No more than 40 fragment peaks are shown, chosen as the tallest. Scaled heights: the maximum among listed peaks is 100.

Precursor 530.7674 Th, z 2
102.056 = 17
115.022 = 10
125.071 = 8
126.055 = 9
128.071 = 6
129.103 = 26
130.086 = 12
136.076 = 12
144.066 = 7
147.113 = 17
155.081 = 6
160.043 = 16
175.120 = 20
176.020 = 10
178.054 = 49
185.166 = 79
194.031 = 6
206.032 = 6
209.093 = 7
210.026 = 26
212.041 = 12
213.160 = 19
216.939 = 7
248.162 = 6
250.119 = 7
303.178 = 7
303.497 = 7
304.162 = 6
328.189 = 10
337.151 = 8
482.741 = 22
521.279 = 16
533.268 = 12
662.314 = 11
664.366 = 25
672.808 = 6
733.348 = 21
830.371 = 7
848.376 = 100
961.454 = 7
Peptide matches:
1. VIDAETEQR, probability 0.99
Chemical formula: C43H73N13O18
Backbone bonds with an ion: 7 of 8
Observed mass: 1059.520 Da
Order not shown by the fragments: T6-E7
Ion assignments:
102.056 = 17 (imm. E)
115.022 = 10 (unassigned)
125.071 = 8 (unassigned)
126.055 = 9 (unassigned)
128.071 = 6 (unassigned)
129.103 = 26 (unassigned)
130.086 = 12 (unassigned)
136.076 = 12 (unassigned)
144.066 = 7 (unassigned)
147.113 = 17 (unassigned)
155.081 = 6 (unassigned)
160.043 = 16 (unassigned)
175.120 = 20 (y1)
176.020 = 10 (unassigned)
178.054 = 49 (unassigned)
185.166 = 79 (a2)
194.031 = 6 (unassigned)
206.032 = 6 (unassigned)
209.093 = 7 (unassigned)
210.026 = 26 (unassigned)
212.041 = 12 (unassigned)
213.160 = 19 (b2)
216.939 = 7 (unassigned)
248.162 = 6 (unassigned)
250.119 = 7 (unassigned)
303.178 = 7 (y2)
303.497 = 7 (unassigned)
304.162 = 6 (unassigned)
328.189 = 10 (b3)
337.151 = 8 (unassigned)
482.741 = 22 (unassigned)
521.279 = 16 (unassigned)
533.268 = 12 (y4)
662.314 = 11 (y5)
664.366 = 25 (unassigned)
672.808 = 6 (unassigned)
733.348 = 21 (y6)
830.371 = 7 (y7-18)
848.376 = 100 (y7)
961.454 = 7 (y8)

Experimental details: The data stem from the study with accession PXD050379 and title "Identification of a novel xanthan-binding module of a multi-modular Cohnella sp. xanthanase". Species sampled: Cohnella sp. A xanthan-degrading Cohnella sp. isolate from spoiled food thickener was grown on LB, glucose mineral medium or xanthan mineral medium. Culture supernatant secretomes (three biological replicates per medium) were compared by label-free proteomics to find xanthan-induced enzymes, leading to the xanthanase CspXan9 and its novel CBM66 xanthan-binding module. The sample: strain: 56 VKM B-36720; genome: JAZDQE000000000; material: culture supernatant (secretome); extract: in-gel tryptic digest. Digested with trypsin. The mass spectrometer used was Q Exactive HF, with HCD as the fragmentation method.